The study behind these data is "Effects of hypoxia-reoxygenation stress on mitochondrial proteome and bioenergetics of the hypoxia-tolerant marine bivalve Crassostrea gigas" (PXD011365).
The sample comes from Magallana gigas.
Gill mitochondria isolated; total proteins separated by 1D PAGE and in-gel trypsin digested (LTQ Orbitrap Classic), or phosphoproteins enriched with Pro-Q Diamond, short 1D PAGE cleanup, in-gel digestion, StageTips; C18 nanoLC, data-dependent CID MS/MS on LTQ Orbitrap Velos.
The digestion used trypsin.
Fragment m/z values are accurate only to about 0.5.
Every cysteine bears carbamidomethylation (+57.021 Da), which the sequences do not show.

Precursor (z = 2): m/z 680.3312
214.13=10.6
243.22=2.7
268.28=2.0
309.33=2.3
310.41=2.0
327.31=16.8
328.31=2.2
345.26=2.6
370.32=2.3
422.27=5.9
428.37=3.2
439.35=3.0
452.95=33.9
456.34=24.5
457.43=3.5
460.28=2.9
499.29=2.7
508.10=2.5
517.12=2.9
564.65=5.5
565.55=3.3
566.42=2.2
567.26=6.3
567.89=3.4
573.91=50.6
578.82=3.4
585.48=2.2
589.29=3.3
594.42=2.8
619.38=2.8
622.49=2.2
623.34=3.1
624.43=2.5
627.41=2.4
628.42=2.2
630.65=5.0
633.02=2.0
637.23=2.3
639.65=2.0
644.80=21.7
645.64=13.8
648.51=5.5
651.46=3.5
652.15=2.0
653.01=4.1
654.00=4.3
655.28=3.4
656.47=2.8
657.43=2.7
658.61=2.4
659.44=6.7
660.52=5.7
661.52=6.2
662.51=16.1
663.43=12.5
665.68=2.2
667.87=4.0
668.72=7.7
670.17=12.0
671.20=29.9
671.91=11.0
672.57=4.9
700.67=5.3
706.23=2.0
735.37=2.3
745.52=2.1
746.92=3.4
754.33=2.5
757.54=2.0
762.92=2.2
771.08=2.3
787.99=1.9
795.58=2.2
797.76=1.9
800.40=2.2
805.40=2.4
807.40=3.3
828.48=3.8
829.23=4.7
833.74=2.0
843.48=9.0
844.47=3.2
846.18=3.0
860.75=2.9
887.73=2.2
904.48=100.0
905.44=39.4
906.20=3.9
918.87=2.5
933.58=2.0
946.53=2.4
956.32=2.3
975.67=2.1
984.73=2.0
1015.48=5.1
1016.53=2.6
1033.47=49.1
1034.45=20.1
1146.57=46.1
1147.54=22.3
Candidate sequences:
- NVIEPM(ox)AEDGLR | near certain
Modified residues: oxidation on M6
Calculated monoisotopic mass: 1358.6500 Da
Error: -1.6 ppm
Order not shown by the fragments: N1-V2, M6-A7, G10-R12
Explained peaks: 214.13 is b2, 309.33 is b3-H2O, 327.31 is b3 or y3-H2O, 345.26 is y3, 428.37 is a4, 439.35 is b4-NH3, 452.95 is y8²⁺, 456.34 is b4, 457.43 is b4 iso1, 460.28 is y4, 573.91 is y10²⁺, 589.29 is y5, 671.20 is p-H2O²⁺, 807.40 is y7, 904.48 is y8, 905.44 is y8 iso1, 1033.47 is y9, 1034.45 is y9 iso1, 1146.57 is y10, 1147.54 is y10 iso1